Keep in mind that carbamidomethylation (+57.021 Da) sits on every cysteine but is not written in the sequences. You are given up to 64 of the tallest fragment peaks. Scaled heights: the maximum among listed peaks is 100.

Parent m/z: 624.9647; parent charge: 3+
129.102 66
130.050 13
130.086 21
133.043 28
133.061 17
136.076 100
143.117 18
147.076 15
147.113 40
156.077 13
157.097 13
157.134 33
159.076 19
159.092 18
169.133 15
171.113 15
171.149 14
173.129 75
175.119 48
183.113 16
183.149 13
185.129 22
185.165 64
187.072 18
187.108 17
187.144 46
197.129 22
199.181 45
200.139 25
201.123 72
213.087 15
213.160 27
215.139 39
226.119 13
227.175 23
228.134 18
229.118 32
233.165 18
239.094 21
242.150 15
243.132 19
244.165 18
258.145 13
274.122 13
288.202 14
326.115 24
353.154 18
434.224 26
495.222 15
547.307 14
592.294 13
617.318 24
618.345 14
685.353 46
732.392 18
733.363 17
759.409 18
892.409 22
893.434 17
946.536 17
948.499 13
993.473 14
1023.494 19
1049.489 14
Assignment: IVGYANDFTCNALSAEK
Reliability: 99%
Molecular formula: C81H125N21O28S | Calculated mass: 1871.8724 Da | Matched intensity: 30% | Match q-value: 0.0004 | Observed mass: 1871.872 Da
Peak identities: 136.076 immonium Y, 129.102 y1-H2O, 185.165 a2, 147.113 y1, 133.043 immonium C(cam), 213.160 b2, 434.224 y4, 892.409 y8, 130.086 y1-NH3, 732.392 y7, 733.363 b7, 547.307 y5, 618.345 y6, 993.473 y9, 258.145 y2-H2O

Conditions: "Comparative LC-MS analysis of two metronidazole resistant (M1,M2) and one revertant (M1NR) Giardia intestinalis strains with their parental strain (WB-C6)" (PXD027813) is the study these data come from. Taxonomy: Giardia lamblia ATCC 50803. Recorded for this sample: material: trophozoite cells; medium: TYI-S-33; strain: WB-C6; genotype: parental, metronidazole sensitive. The enzyme used for digestion was trypsin. Setup: Q Exactive Plus, HCD.